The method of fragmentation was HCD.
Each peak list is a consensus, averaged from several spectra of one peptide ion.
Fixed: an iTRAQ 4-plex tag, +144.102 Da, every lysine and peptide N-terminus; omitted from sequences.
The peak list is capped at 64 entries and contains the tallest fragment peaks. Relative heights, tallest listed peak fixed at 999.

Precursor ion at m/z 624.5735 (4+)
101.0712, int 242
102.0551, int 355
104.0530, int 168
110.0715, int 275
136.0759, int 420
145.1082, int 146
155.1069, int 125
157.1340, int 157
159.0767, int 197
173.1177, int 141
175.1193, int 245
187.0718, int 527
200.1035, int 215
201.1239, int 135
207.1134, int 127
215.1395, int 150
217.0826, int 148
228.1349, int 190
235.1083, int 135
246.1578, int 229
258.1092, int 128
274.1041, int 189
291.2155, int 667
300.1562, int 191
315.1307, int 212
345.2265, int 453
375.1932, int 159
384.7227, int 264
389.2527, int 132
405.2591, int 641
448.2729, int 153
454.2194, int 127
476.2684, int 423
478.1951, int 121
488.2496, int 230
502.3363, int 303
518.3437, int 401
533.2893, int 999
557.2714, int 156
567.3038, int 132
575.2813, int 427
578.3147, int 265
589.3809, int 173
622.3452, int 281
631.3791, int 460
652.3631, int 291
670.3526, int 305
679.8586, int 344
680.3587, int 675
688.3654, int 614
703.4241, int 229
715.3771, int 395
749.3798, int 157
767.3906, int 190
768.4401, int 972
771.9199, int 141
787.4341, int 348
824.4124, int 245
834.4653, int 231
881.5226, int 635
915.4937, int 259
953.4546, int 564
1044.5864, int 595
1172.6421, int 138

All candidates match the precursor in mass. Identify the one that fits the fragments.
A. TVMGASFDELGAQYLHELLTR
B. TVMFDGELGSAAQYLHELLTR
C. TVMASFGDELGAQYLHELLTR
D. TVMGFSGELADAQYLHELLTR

D, peptide TVMGFSGELADAQYLHELLTR. Matched b and y fragment ions: 16 for A, 13 for B, 15 for C and 21 for D.

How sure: 99%
Annotated peaks:
101.0712: imm. Q
102.0551: imm. E
104.0530: imm. M
110.0715: imm. H
136.0759: imm. Y
145.1082: whole tag
159.0767: internal GE-CO
175.1193: y_1
187.0718: internal GE
200.1035: internal AQ
207.1134: internal FS-CO
215.1395: internal LT
235.1083: internal FS
246.1578: b_1
258.1092: internal ADA
274.1041: internal SGE
300.1562: internal GEL
315.1307: internal DAQ
345.2265: b_2
384.7227: y_6++
389.2527: y_3
448.2729: a_3
476.2684: b_3
478.1951: internal DAQY
502.3363: y_4
533.2893: b_4
578.3147: y_9-NH3++
622.3452: y_10++
631.3791: y_5
652.3631: a_5
679.8586: y_11++
680.3587: b_5
715.3771: y_12++
749.3798: b_6-H2O
767.3906: b_6
768.4401: y_6
771.9199: y_13++
824.4124: b_7
881.5226: y_7
953.4546: b_8
1044.5864: y_8
1172.6421: y_9